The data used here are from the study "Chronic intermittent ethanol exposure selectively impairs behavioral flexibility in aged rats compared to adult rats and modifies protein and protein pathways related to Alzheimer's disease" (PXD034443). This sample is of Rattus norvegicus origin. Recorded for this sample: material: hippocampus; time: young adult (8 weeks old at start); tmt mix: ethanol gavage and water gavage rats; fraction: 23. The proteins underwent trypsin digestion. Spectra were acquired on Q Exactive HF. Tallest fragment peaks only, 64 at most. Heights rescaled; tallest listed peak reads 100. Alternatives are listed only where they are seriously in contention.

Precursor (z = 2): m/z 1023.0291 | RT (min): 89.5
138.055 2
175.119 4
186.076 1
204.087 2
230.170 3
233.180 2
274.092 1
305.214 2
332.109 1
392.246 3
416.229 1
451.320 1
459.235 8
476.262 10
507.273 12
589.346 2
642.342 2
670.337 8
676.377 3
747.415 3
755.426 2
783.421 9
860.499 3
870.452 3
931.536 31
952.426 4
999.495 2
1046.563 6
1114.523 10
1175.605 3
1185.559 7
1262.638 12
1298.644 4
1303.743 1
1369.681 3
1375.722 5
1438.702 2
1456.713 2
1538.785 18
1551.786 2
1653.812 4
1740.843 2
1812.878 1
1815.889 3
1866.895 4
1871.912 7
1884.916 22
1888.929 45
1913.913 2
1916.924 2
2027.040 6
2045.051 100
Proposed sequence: [TMTpro]-SDYISEDALASLPGFR, probability 0.99
Molecular formula: C85[13C]7H142N20[15N]2O30; Calculated monoisotopic mass: 2044.0438 Da; Error: -0.1 ppm; Protein match: Glycerophosphocholine cholinephosphodiesterase ENPP6 (Enpp6, B0BND0); Organism: Rattus norvegicus
Ions assigned: 2045.051 = precursor, 931.536 = y9, 1538.785 = y14, 507.273 = b2, 1262.638 = y12, 1114.523 = b7, 476.262 = y4, 783.421 = b4, 670.337 = b3, 459.235 = y4-NH3, 1185.559 = b8, 1046.563 = y10, 1375.722 = y13, 175.119 = y1, 1298.644 = b9, 1653.812 = y15, 747.415 = y7, 392.246 = b1, 1369.681 = b10, 676.377 = y6, 1175.605 = y11, 870.452 = b5, 860.499 = y8, 1438.702 = b11-H2O, 589.346 = y5, 999.495 = b6, 755.426 = a4, 1456.713 = b11, 305.214 = intact tag, 1551.786 = b12-H2O, 642.342 = a3, 332.109 = int(SED)